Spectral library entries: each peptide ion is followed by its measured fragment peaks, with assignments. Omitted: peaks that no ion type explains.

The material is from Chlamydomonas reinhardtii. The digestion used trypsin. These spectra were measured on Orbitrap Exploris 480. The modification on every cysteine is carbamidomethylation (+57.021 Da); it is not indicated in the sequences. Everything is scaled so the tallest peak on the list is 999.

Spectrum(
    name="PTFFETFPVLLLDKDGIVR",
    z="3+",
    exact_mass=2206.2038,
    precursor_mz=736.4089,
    mz=[169.134,171.113,175.119,181.098,197.129,199.108,199.180,213.087,221.129,227.176,231.098,249.124,267.149,274.187,277.119,295.145,310.213,328.166,346.176,360.156,378.165,396.193,401.725,423.296,424.187,444.293,458.267,465.250,493.246,514.809,525.235,559.320,571.351,604.278,622.288,669.412,687.417,705.325,723.337,742.947,793.471,802.443,842.412,848.988,852.395,857.992,870.404,915.527,931.525,1005.060,1028.611,1055.583,1066.525,1141.696,1240.765,1320.798,1337.818,1484.886,1585.933],
    ab=[144,447,141,350,139,303,43,41,207,36,33,161,158,31,142,134,128,227,141,169,116,32,32,55,68,474,45,90,58,57,77,179,123,36,92,533,370,99,93,172,126,493,39,47,154,140,189,559,184,125,527,79,104,373,137,41,999,102,79],
    assignment=["int. PV-28","a2","y1","b2-18","int. PV","b2","int. LL-28","int. ET-18","int. TF-28","int. LL","int. ET","int. TF","int. FF-28","y2","int. FE","int. FF","int. PVL","b3-18","b3","int. FET-18","int. FET","int. TFF","y7^2","int. PVLL","int. FFE","y4","y8^2","a4","b4","y9^2","int. TFFE","y5","y10^2","b5-18","b5","y12^2","y6","b6-18","b6","y13^2","y14^2","y7","a7","y15-18^2","b7-18","y15^2","b7","y8","y16^2","y17^2","y9","y18^2","b9","y10","y11","y12-17","y12","y13","y14"]
)
Probability correct: 0.99